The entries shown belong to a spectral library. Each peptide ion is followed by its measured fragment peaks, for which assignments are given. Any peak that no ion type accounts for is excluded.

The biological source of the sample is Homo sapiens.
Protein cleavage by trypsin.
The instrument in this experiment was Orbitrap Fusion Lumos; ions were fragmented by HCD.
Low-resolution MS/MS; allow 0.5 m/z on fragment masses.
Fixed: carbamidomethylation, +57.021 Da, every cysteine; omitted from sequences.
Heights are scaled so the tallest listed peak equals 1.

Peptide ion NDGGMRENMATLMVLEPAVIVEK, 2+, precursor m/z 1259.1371
- mz 213.05 intens 0.27 (b2-NH3)
- mz 276.09 intens 0.30 (y2)
- mz 375.20 intens 0.68 (y3)
- mz 488.19 intens 0.43 (y4)
- mz 587.11 intens 0.38 (y5)
- mz 645.77 intens 0.69 (b12²⁺)
- mz 711.49 intens 0.82 (b13²⁺)
- mz 743.22 intens 0.21 (b7-NH3)
- mz 755.34 intens 1.00 (y7)
- mz 756.37 intens 0.56 (y7 iso1)
- mz 817.42 intens 0.24 (b15²⁺)
- mz 884.56 intens 0.36 (y8)
- mz 977.52 intens 0.22 (a9)
- mz 1076.39 intens 0.24 (b10)
- mz 1159.38 intens 0.21 (b11-H2O)
- mz 1250.93 intens 0.91 (precursor-NH3²⁺)
- mz 1290.45 intens 0.43 (b12)
- mz 1291.48 intens 0.39 (b12 iso1)
- mz 1421.64 intens 0.39 (b13)
- mz 1422.62 intens 0.26 (b13 iso1)
- mz 1520.66 intens 0.44 (b14)
- mz 1521.65 intens 0.47 (b14 iso1)
- mz 1633.69 intens 0.43 (b15)
- mz 1634.62 intens 0.44 (b15 iso1)
- mz 1762.64 intens 0.88 (b16)
Reliability: 90%

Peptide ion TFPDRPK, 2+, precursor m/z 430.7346
- mz 120.10 intens 0.09 (Imm-F)
- mz 129.15 intens 0.08 (y1-H2O)
- mz 147.11 intens 0.04 (y1)
- mz 221.12 intens 1.00 (a2)
- mz 244.17 intens 0.07 (y2)
- mz 249.12 intens 0.08 (b2)
- mz 306.79 intens 0.39 (y5²⁺)
- mz 400.23 intens 0.12 (y3)
- mz 401.21 intens 0.02 (y3 iso1)
- mz 515.27 intens 0.11 (y4)
- mz 516.27 intens 0.03 (y4 iso1)
- mz 594.29 intens 0.02 (y5-H2O)
- mz 612.30 intens 0.89 (y5)
- mz 613.31 intens 0.33 (y5 iso1)
Reliability: 99%

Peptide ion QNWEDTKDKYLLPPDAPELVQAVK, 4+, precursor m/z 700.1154
- mz 159.06 intens 0.20 (Imm-W)
- mz 226.06 intens 0.16 (b2-NH3)
- mz 243.11 intens 0.22 (b2)
- mz 412.13 intens 0.27 (b3-NH3)
- mz 442.25 intens 1.00 (y8²⁺)
- mz 445.22 intens 0.17 (y4)
- mz 478.01 intens 0.19 (y9²⁺)
- mz 541.17 intens 0.18 (b4-NH3)
- mz 544.33 intens 0.28 (y5)
- mz 558.19 intens 0.15 (b4)
- mz 615.31 intens 0.18 (b15³⁺)
- mz 632.45 intens 0.45 (y12²⁺)
- mz 657.34 intens 0.46 (y6)
- mz 658.46 intens 0.17 (y6 iso1)
- mz 758.84 intens 0.23 (b12-H2O²⁺)
- mz 786.47 intens 0.31 (y7)
- mz 787.46 intens 0.17 (y7 iso1)
- mz 883.49 intens 0.88 (y8)
- mz 884.46 intens 0.52 (y8 iso1)
- mz 954.55 intens 0.14 (y9)
- mz 1069.55 intens 0.14 (y10)
- mz 1166.54 intens 0.16 (y11)
- mz 1517.71 intens 0.14 (b12-NH3)
Reliability: 99%